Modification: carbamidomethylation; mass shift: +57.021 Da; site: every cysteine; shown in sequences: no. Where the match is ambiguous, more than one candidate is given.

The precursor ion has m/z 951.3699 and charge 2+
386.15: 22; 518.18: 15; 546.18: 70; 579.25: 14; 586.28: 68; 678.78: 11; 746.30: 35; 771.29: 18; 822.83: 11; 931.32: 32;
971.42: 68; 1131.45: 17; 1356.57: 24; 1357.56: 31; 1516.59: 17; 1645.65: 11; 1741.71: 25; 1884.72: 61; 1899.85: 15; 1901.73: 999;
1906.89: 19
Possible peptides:
1) CPQCPQCPQCPGCPR (99%)
Mods: only the fixed ones
Elemental formula: C73H116N26O24S5
Precursor mass error: -0.4 ppm
Measured neutral mass: 1900.725 Da
Fragment matches: 386.15 [b3], 518.18 [a4], 546.18 [b4], 586.28 [y5], 678.78 [y11 2+], 746.30 [y6], 771.29 [b6], 822.83 [y13 2+], 931.32 [b7], 971.42 [y8], 1131.45 [y9], 1356.57 [y11], 1516.59 [y12], 1741.71 [y14], 1901.73 [precursor]

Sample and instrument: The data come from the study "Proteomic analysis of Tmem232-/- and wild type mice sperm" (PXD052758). Organism: Mus musculus. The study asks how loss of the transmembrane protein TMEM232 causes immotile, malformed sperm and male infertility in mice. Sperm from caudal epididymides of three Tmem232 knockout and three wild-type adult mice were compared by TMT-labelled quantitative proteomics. Recorded for this sample: material: sperm from caudal epididymis; time: 8 weeks old; multiplexed genotypes: Tmem232 knockout and wild type. Digestion protease: trypsin. The measurements were made on timsTOF Pro. Fragments with a clear isotope pattern were recalculated as singly charged ions.